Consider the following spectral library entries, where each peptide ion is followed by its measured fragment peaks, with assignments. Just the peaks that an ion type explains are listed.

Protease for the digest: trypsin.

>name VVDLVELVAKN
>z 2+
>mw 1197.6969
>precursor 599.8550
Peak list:
pk 171.149 100 <a_2>
pk 185.165 2 <int. LV-CO>
pk 199.143 40 <b_2>
pk 213.159 3 <int. LV>
pk 229.118 11 <int. DL>
pk 243.133 4 <int. EL>
pk 261.156 19 <y_2>
pk 299.208 2 <int. VAK>
pk 314.171 46 <b_3>
pk 324.192 2 <int. LVE-H2O>
pk 328.187 14 <int. VDL>
pk 332.193 20 <y_3>
pk 342.203 13 <int. LVE>
pk 427.252 20 <b_4>
pk 431.261 11 <y_4>
pk 457.230 14 <int. DLVE>
pk 526.324 5 <b_5>
pk 544.346 13 <y_5>
pk 655.369 10 <b_6>
pk 673.388 28 <y_6>
pk 755.433 3 <y_7-NH3>
pk 768.446 8 <b_7>
pk 772.455 26 <y_7>
pk 885.540 14 <y_8>
pk 983.539 8 <y_9-NH3>
pk 1000.567 72 <y_9>
pk 1099.632 10 <y_10>
How sure: almost certain, 99%

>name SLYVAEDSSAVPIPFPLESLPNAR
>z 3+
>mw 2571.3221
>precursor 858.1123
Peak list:
pk 120.081 18 <imm. F>
pk 136.075 18 <imm. Y>
pk 175.119 8 <y_1>
pk 245.129 9 <int. PF>
pk 340.188 5 <int. PLE>
pk 364.186 11 <b_3>
pk 457.251 15 <y_4>
pk 570.328 5 <y_5>
pk 657.368 19 <y_6>
pk 663.337 5 <b_6>
pk 778.370 4 <b_7>
pk 786.417 22 <y_7>
pk 865.406 4 <b_8>
pk 899.494 11 <y_8>
pk 996.549 100 <y_9>
pk 1005.449 14 <b_10-H2O>
pk 1023.471 5 <b_10>
pk 1122.541 7 <b_11>
pk 1143.621 8 <y_10>
pk 1240.671 75 <y_11>
pk 1450.802 24 <y_13>
How sure: almost certain, 99%

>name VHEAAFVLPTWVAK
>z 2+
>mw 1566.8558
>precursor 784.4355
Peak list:
pk 110.071 38 <imm. H>
pk 120.081 16 <imm. F>
pk 147.113 20 <y_1>
pk 159.091 78 <imm. W>
pk 209.140 19 <a_2>
pk 218.149 17 <y_2>
pk 237.135 100 <b_2>
pk 272.124 9 <int. EAA>
pk 366.180 62 <b_3>
pk 385.188 14 <int. PTW>
pk 437.219 21 <b_4>
pk 484.257 13 <int. PTWV>
pk 503.298 13 <y_4>
pk 508.252 23 <b_5>
pk 627.325 13 <a_6>
pk 655.319 38 <b_6>
pk 701.400 97 <y_6>
pk 734.900 30 <y_13 2+>
pk 754.389 36 <b_7>
pk 814.482 38 <y_7>
pk 867.471 41 <b_8>
pk 913.549 25 <y_8>
pk 1060.623 35 <y_9>
pk 1065.578 10 <b_10>
pk 1131.655 31 <y_10>
pk 1202.696 48 <y_11>
pk 1331.734 54 <y_12>
How sure: almost certain, 99%

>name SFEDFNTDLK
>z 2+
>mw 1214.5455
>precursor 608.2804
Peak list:
pk 120.081 25 <imm. F>
pk 129.101 11 <y_1-H2O>
pk 147.113 6 <y_1>
pk 207.113 100 <a_2>
pk 216.097 3 <int. NT>
pk 235.108 19 <b_2>
pk 245.077 2 <int. ED>
pk 249.124 4 <int. FE-CO>
pk 260.197 10 <y_2>
pk 277.119 2 <int. FE>
pk 375.223 5 <y_3>
pk 392.145 2 <int. FED>
pk 476.271 6 <y_4>
pk 573.288 3 <y_5-NH3>
pk 590.318 8 <y_5>
pk 737.383 15 <y_6>
pk 852.411 27 <y_7>
pk 963.441 12 <y_8-H2O>
pk 981.452 42 <y_8>
How sure: almost certain, 99%